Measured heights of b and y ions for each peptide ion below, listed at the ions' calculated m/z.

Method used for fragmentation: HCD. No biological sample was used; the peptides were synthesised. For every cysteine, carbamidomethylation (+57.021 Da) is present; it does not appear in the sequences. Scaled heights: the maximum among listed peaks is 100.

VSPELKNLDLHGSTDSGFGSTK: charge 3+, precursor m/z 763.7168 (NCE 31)
147.113,26 (y_1) | 187.108,29 (b_2) | 248.160,17 (y_2) | 335.193,13 (y_3) | 392.214,14 (y_4) | 413.203,5 (b_4) | 526.287,5 (b_5) | 539.282,5 (y_5) |
590.765,61 (y_12++) | 596.304,9 (y_6) | 647.307,74 (y_13++) | 652.354,5 (b_12++) | 683.336,35 (y_7) | 761.363,15 (y_15++) | 798.363,14 (y_8) | 818.384,37 (y_16++) |
882.432,35 (y_17++) | 899.411,14 (y_9) | 938.974,51 (y_18++) | 986.443,29 (y_10) | 996.536,18 (b_9) | 1003.495,23 (y_19++) | 1043.464,100 (y_11) | 1052.021,58 (y_20++) |
1095.537,7 (y_21++) | 1180.523,19 (y_12) | 1635.761,5 (y_16)

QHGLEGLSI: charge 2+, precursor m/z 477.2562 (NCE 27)
110.071,4 (H immonium) | 132.102,49 (y_1) | 219.134,100 (y_2) | 266.125,5 (b_2) | 311.651,1 (b_6++) | 323.146,3 (b_3) | 368.193,4 (b_7++) | 411.709,3 (b_8++) |
436.230,6 (b_4) | 565.273,8 (b_5) | 622.294,27 (b_6) | 735.378,69 (b_7) | 822.410,26 (b_8)

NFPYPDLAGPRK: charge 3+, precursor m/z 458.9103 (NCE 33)
147.113,30 (y_1) | 262.119,8 (b_2) | 321.208,4 (y_6++) | 427.248,64 (y_8++) | 457.288,21 (y_4) | 508.780,29 (y_9++) | 528.325,18 (y_5) | 557.306,12 (y_10++) |
630.840,3 (y_11++) | 641.409,29 (y_6) | 756.436,15 (y_7) | 853.489,100 (y_8) | 1016.552,7 (y_9)

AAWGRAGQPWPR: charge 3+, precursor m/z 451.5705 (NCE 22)
143.081,11 (b_2) | 175.119,1 (y_1) | 272.172,3 (y_2) | 278.156,11 (y_4++) | 329.161,2 (b_3) | 335.675,1 (b_7++) | 342.185,1 (y_5++) | 399.704,3 (b_8++) |
448.230,1 (b_9++) | 458.251,1 (y_3) | 484.265,1 (y_8++) | 512.775,32 (y_9++) | 542.283,1 (b_5) | 555.304,19 (y_4) | 605.815,100 (y_10++) | 613.320,1 (b_6) |
641.334,11 (y_11++) | 670.342,1 (b_7) | 798.401,5 (b_8) | 811.421,1 (y_7)

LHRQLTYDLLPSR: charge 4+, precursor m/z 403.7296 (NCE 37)
175.119,37 (y_1) | 180.106,10 (y_3++) | 251.150,11 (b_2) | 262.151,15 (y_2) | 268.159,5 (b_4++) | 324.701,7 (b_5++) | 343.182,1 (b_8+++) | 359.204,100 (y_3) |
375.224,12 (b_6++) | 407.251,4 (b_3) | 456.756,3 (b_7++) | 472.288,3 (y_4) | 514.270,22 (b_8++) | 535.310,7 (b_4) | 648.394,6 (b_5) | 749.442,5 (b_6) |
912.505,2 (b_7) | 1027.532,27 (b_8)

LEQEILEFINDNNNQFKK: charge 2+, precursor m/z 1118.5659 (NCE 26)
147.113,5 (y_1) | 243.134,15 (b_2) | 275.208,19 (y_2) | 371.193,35 (b_3) | 422.276,21 (y_3) | 500.235,84 (b_4) | 550.335,11 (y_4) | 613.319,87 (b_5) |
726.403,43 (b_6) | 778.421,12 (y_6) | 812.410,6 (y_13++) | 855.446,53 (b_7) | 868.952,13 (y_14++) | 892.464,51 (y_7) | 933.473,13 (y_15++) | 997.503,34 (y_16++) |
1002.514,69 (b_8) | 1007.490,22 (y_8) | 1115.598,28 (b_9) | 1121.533,100 (y_9) | 1234.617,53 (y_10) | 1381.686,57 (y_11) | 1510.729,33 (y_12) | 1623.812,21 (y_13)

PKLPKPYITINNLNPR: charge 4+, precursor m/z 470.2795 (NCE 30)
136.589,4 (y_2++) | 175.119,33 (y_1) | 226.155,44 (b_2) | 250.153,3 (y_4++) | 272.172,73 (y_2) | 339.239,27 (b_3) | 346.883,4 (b_9+++) | 386.215,100 (y_3) |
469.297,13 (b_8++) | 499.299,26 (y_4) | 519.821,43 (b_9++) | 576.363,22 (b_10++) | 633.384,22 (b_11++) | 690.406,19 (b_12++) | 727.385,8 (y_6) | 937.587,6 (b_8) |
1038.635,4 (b_9)

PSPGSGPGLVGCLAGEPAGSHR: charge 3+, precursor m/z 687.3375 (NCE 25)
175.119,7 (y_1) | 185.092,22 (b_2) | 312.178,2 (y_2) | 312.664,55 (y_6++) | 339.166,3 (b_4) | 377.186,2 (y_7++) | 399.210,5 (y_3) | 405.696,8 (y_8++) |
426.198,5 (b_5) | 441.215,10 (y_9++) | 456.231,6 (y_4) | 483.220,5 (b_6) | 497.757,4 (y_10++) | 527.268,5 (y_5) | 577.772,4 (y_11++) | 606.283,12 (y_12++) |
624.321,100 (y_6) | 637.294,4 (b_8) | 655.817,13 (y_13++) | 750.378,16 (b_9) | 753.364,10 (y_7) | 789.396,12 (y_16++) | 810.385,51 (y_8) | 817.907,15 (y_17++) |
849.446,16 (b_10) | 861.423,8 (y_18++) | 881.422,29 (y_9) | 889.934,6 (y_19++) | 938.460,49 (y_20++) | 981.976,8 (y_21++) | 994.506,6 (y_10) | 1066.499,9 (b_12) |
1179.583,4 (b_13) | 1211.559,7 (y_12) | 1436.684,6 (b_16)

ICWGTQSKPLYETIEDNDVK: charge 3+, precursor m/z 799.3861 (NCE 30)
147.113,20 (y_1) | 246.181,25 (y_2) | 274.122,84 (b_2) | 361.208,5 (y_3) | 460.201,7 (b_3) | 475.251,19 (y_4) | 517.223,5 (b_4) | 590.278,14 (y_5) |
718.351,15 (y_12++) | 719.321,34 (y_6) | 746.329,6 (b_6) | 782.399,12 (y_13++) | 832.405,21 (y_7) | 933.452,27 (y_8) | 961.454,7 (b_16++) | 961.456,7 (b_8) |
968.979,33 (y_17++) | 1062.018,46 (y_18++) | 1062.495,100 (y_9) | 1142.034,12 (y_19++) | 1225.558,15 (y_10) | 1338.642,5 (y_11) | 1435.695,59 (y_12)